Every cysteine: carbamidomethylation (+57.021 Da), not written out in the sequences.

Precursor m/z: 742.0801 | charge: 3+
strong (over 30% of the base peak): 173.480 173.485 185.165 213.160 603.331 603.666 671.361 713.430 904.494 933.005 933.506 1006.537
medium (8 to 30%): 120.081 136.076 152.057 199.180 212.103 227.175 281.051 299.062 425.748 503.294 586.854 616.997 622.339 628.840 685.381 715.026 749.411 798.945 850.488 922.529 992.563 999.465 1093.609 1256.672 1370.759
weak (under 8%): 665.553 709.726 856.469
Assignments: 503.294 is y5, 713.430 is y7, 850.488 is y8, 425.748 is y8^2, 992.563 is y10, 1093.609 is y11, 1256.672 is y12, 628.840 is y12^2, 685.381 is y13^2, 749.411 is y14^2, 798.945 is y15^2, 904.494 is y17^2, 933.005 is y18^2, 622.339 is y18^3, 1006.537 is y19^2, 671.361 is y19^3, 213.160 is b2, 185.165 is a2, 212.103 is int(PN), 120.081 is immonium F, 136.076 is immonium Y, 933.506 is y18^2 13C
Top candidate: VLFGPNVQIYTAAHPLAGSLR
ID confidence: 0.99
Competing matches: -
Modifications: none
Cleavages seen: 12 of 20
Source protein: Maltose O-acetyltransferase (CHLRE_10g454150v5, A0A2K3DBE2)
Observed mass: 2223.218 Da
Stretches of unproven order: V1-L2, P5-N6, P15-L16, A17-R21

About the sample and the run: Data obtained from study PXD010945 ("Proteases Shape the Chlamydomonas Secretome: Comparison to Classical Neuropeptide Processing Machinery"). Organism(s): Chlamydomonas reinhardtii. Sample details: material: soluble secretome of mating gametes; extract: SDS-PAGE gel slice, tryptic digest. The digestion used trypsin. The instrument in this experiment was Orbitrap Fusion; ions were fragmented by HCD.